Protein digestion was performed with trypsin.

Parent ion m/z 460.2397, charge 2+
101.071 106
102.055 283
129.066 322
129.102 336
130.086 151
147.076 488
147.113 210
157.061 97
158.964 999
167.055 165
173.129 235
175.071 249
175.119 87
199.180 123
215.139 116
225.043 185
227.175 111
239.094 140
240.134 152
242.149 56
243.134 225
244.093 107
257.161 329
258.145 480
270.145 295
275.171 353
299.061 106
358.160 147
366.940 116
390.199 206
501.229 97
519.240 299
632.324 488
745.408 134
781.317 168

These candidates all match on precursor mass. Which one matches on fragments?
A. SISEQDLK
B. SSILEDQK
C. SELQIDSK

It's B: SSILEDQK.

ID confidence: 0.99
Peak assignments: y1 = 147.113, y2 = 275.171, y3 = 390.199, y4 = 519.240, y5 = 632.324, y6 = 745.408, b2 = 175.071, y1-H2O = 129.102, y1-NH3 = 130.086, y2-H2O = 257.161, y2-NH3 = 258.145, y4-H2O = 501.229, b2-H2O = 157.061, b3-H2O = 270.145, a2 = 147.076, internal IL-CO = 199.180, internal LE-CO = 215.139, internal IL = 227.175, internal LE = 243.134, internal DQ = 244.093, internal LED = 358.160, Q immonium = 101.071, E immonium = 102.055